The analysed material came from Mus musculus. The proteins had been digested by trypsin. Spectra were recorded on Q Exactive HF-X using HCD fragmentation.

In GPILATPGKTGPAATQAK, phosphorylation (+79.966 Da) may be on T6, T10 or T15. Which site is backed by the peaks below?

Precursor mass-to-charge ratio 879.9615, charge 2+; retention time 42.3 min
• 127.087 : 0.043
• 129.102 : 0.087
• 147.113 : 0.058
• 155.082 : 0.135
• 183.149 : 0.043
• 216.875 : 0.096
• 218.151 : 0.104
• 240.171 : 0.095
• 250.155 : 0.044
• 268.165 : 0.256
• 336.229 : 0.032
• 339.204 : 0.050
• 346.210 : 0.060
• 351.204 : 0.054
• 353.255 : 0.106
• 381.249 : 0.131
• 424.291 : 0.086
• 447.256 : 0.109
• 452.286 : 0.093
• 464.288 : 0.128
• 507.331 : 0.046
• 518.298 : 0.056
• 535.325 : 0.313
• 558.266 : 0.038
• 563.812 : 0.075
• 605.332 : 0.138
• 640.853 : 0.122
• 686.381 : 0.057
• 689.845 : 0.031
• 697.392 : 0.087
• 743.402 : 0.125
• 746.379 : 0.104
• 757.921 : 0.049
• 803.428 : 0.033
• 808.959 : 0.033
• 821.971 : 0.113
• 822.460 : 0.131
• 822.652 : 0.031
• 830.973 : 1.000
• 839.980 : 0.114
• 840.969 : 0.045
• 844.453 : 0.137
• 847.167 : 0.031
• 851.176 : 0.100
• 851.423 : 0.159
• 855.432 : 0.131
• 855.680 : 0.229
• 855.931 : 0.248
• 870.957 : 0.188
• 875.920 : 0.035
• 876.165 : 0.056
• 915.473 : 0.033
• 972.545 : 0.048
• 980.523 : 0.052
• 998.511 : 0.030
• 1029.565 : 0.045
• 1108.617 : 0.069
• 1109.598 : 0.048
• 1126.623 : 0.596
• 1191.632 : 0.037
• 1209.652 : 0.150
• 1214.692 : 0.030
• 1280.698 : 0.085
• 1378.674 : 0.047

It is on T6, making the peptide GPILAT[Phospho]PGKTGPAATQAK. T6, not T10, is consistent with y12 2+ at 563.812, y9 at 844.453 and y12 at 1126.623. Ion(s) y8 at 743.402, y9 at 844.453 and y12 at 1126.623: match for T6, no match for T15.

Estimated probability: 99%
Annotated peaks:
830.973,prec-H3PO4 2+
1126.623,y12
535.325,b6-H3PO4
268.165,b3
870.957,prec-H2O 2+
1209.652,y13-H3PO4
605.332,y13-H3PO4 2+
844.453,y9
155.082,b2
381.249,b4
743.402,y8
640.853,y14-H3PO4 2+
447.256,y4
353.255,a4
746.379,y15 2+
218.151,y2
240.171,a3
452.286,b5
129.102,y1-H2O
697.392,y15-H3PO4 2+
424.291,a5
1280.698,y14-H3PO4
563.812,y12 2+
1108.617,y12-H2O
346.210,y3
147.113,y1
686.381,y7
518.298,y5
757.921,b17-H3PO4 2+
1109.598,y12-NH3
972.545,y10
1378.674,y14
1029.565,y11
250.155,b3-H2O
127.087,a2
915.473,b9
689.845,y14 2+
1214.692,b14-H3PO4
998.511,b10-H2O